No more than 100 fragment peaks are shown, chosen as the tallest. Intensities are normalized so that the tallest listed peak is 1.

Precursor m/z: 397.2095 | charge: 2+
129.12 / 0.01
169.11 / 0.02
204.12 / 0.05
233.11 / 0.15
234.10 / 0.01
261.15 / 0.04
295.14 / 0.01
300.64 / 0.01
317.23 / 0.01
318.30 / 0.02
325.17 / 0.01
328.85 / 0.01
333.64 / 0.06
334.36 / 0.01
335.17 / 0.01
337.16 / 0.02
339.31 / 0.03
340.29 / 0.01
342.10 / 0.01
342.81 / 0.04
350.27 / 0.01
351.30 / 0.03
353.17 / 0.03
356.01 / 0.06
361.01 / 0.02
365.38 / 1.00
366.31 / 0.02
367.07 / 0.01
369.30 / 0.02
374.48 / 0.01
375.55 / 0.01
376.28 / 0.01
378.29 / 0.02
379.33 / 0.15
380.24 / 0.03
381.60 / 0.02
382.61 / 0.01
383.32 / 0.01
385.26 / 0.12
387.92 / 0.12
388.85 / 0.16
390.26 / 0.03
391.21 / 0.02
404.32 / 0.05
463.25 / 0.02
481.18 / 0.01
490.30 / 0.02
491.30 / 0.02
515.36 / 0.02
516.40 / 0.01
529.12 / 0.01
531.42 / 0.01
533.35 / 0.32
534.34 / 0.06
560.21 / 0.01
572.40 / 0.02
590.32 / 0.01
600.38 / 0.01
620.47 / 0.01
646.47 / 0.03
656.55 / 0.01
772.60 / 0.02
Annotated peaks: y2 at 204.12, a2 at 233.11, b2 at 261.15, prec-H2O(2+) at 387.92, b3 at 390.26, y4 at 404.32, y5 at 533.35, y5 isotope at 534.34, y6 at 646.47
Best match: M[Oxidation]IESLGK (confidence 99%)
Molecular formula: C33H60N8O12S; Monoisotopic mass: 792.4051 Da; Precursor error: -0.9 ppm; Intensity explained: 27%; Bond coverage: 4 of 6; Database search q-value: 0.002; Observed mass: 792.404 Da; Residues the ladder does not order: S4-L5, G6-K7

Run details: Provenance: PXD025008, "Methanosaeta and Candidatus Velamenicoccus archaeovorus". Conditions of this sample: run type: fraction series; organism: Methanosaeta and Candidatus Velamenicoccus archaeovorus (enrichment culture); material: cells; medium: methanogenic medium with limonene as carbon source; fraction: gel slice 01. Digestion: trypsin. Mass spectrometer LTQ Orbitrap Velos, fragmentation CID. Fragment m/z values are accurate only to about 0.5.